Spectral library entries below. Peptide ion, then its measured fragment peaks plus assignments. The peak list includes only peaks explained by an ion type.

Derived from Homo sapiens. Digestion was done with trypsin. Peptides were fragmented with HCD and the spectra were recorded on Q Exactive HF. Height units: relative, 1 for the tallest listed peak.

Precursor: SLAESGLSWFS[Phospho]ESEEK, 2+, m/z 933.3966
'120.081': 0.20 imm. F;
'129.103': 0.26 y1-H2O;
'147.113': 0.20 y1;
'173.129': 0.74 a2;
'201.124': 1.00 b2;
'258.146': 0.15 y2-H2O;
'272.161': 0.48 b3;
'276.156': 0.15 y2;
'288.119': 0.16 internal-AES;
'401.203': 0.18 b4;
'492.230': 0.28 y4;
'545.258': 0.19 b6;
'621.271': 0.14 y5;
'690.295': 0.22 y6-H3PO4;
'788.272': 0.20 y6;
'837.365': 0.46 y7-H3PO4;
'1023.440': 0.33 y8-H3PO4;
'1110.475': 0.31 y9-H3PO4;
'1121.421': 0.16 y8;
'1122.420': 0.20 y8 13C;
'1208.450': 0.37 y9;
'1378.559': 0.15 y11
Confidence: very high, 99%